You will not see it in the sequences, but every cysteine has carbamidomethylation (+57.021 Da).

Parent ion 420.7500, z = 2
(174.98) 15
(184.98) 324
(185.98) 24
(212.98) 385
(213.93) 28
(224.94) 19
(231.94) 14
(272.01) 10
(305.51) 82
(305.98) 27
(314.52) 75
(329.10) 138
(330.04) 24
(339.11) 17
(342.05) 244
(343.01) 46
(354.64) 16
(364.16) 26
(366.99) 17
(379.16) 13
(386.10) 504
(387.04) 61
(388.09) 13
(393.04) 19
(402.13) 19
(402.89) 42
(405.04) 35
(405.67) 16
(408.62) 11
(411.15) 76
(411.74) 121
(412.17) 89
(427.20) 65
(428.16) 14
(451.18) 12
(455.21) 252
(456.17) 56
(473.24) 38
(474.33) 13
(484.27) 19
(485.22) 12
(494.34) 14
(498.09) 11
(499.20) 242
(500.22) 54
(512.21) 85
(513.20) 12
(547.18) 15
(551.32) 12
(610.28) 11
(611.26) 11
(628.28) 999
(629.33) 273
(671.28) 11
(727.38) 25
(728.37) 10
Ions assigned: 329.10 = y3 +PGR, 386.10 = y4 +G, 499.20 = y5 +I, 628.28 = y6 +E, 314.52 = y6^2, 727.38 = y7 +V, 364.16 = y7^2, 212.98 = b2 +LV, 342.05 = b3 +E, 455.21 = b4 +I, 512.21 = b5 +G, 184.98 = a2, 427.20 = a4, 411.74 = precursor-H2O^2, 387.04 = y4 isotope, 456.17 = b4 isotope, 500.22 = y5 isotope, 513.20 = b5 isotope, 629.33 = y6 isotope, 728.37 = y7 isotope
ID: LVEIGPGR
How sure: 99%
Alternatives: none found
Theoretical neutral mass: 839.4865 Da | Backbone bonds with an ion: 5 of 7 | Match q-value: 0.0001 | Residues whose order the peaks leave open: P6-R8

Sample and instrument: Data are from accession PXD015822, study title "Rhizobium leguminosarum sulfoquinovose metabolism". Taxonomy: Rhizobium cf. leguminosarum. Experimental condition: material: whole cell lysate; treatment: sulfoquinovose. Digestion was done with trypsin. Tandem mass spectra were obtained on LTQ Orbitrap Elite by means of CID fragmentation. Fragments were measured at unit resolution, so match them within 0.5 m/z.